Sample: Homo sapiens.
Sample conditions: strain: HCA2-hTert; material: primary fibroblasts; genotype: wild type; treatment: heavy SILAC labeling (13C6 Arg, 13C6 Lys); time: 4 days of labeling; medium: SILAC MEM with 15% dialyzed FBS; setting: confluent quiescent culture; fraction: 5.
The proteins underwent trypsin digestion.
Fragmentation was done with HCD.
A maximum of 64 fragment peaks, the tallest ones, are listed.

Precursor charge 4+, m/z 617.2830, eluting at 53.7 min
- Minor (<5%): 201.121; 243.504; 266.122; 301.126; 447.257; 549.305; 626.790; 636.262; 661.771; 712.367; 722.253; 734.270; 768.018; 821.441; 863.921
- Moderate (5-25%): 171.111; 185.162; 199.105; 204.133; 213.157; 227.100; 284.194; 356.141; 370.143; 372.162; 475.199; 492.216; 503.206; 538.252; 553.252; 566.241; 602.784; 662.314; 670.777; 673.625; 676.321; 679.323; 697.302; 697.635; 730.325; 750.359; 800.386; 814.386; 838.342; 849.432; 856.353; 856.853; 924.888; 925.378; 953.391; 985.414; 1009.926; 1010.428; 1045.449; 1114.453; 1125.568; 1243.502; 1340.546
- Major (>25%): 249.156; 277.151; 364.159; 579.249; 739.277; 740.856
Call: YLVALGHAYHPEEFVC(cam)SQC(cam)GK picked at isotope +1 (fairly confident, 90%)
Modifications: carbamidomethylation on C16 and carbamidomethylation on C19
Theoretical neutral mass: 2464.1304 Da
Cleavages seen: 17 of 20
Organism: Homo sapiens
Neutral mass: 2465.103 Da (M+1 peak)
Order taken from the database: A8-H10, G20-K21
Fragment assignments: VA internal 171.111 | LV-CO internal 185.162 | PE-CO internal 199.105 | y2 204.133 | LV internal 213.157 | PE internal 227.100 | a2 249.156 | GHA internal 266.122 | b2 277.151 | LVA internal 284.194 | YH internal 301.126 | PEE internal 356.141 | y3 364.159 | y6(2+) 370.143 | HAY internal 372.162 | b4 447.257 | y4 492.216 | PEEF internal 503.206 | y5 579.249 | y11-H2O(2+) 661.771 | y11(2+) 670.777 | y17(3+) 673.625 | y18(3+) 697.302 | y18(3+) iso1 697.635 | y6-NH3 722.253 | y19(3+) 730.325 | y6 739.277 | b13(2+) 740.856 | y20(3+) 768.018 | b14(2+) 814.386 | y7 838.342 | y14(2+) 856.353 | y14(2+) iso1 856.853 | b15(2+) 863.921 | y15(2+) 924.888 | y16(2+) 953.391 | y8 985.414 | y17(2+) 1009.926 | y17(2+) iso1 1010.428 | y18(2+) 1045.449 | y9 1114.453 | b10 1125.568 | y10 1243.502 | y11 1340.546